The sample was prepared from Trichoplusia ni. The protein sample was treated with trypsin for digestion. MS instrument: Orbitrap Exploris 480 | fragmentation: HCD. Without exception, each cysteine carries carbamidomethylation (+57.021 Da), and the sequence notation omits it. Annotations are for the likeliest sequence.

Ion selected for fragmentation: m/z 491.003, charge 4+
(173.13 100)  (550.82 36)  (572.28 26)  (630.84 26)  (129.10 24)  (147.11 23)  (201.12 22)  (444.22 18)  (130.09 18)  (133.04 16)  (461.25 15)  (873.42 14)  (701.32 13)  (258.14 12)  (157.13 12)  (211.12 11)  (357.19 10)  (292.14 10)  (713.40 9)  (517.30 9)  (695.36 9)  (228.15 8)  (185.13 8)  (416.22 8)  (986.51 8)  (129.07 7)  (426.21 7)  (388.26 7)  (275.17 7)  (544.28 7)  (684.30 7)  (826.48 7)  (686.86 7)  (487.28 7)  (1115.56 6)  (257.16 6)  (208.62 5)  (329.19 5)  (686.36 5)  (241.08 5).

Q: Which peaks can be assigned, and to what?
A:
- 129.10: y1-H2O
- 130.09: y1-NH3
- 133.04: imm(C(cam))
- 147.11: y1
- 211.12: b2-NH3
- 228.15: b2
- 257.16: y2-H2O
- 258.14: y2-NH3
- 275.17: y2
- 329.19: a3
- 357.19: b3
- 388.26: y3
- 416.22: a4
- 426.21: b4-H2O
- 444.22: b4
- 517.30: y4
- 544.28: a5
- 550.82: y9^2
- 572.28: b5
- 630.84: y10^2
- 684.30: b6-NH3
- 686.36: y11-H2O^2
- 686.86: y11-H2O^2 13C
- 695.36: y11^2
- 701.32: b6

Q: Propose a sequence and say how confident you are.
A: ARESQECSQRVLELQK [99%]

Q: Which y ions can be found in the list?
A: y1, y2, y3, y4, y9, y10 and y11.

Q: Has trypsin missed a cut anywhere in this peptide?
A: 2: after R2 and R10.

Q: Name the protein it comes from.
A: Mediator of RNA polymerase II transcription subunit 9 (LOC113504529, A0A7E5WPH9), residues 48 to 63.

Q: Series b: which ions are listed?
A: b2, b3, b4, b5 and b6.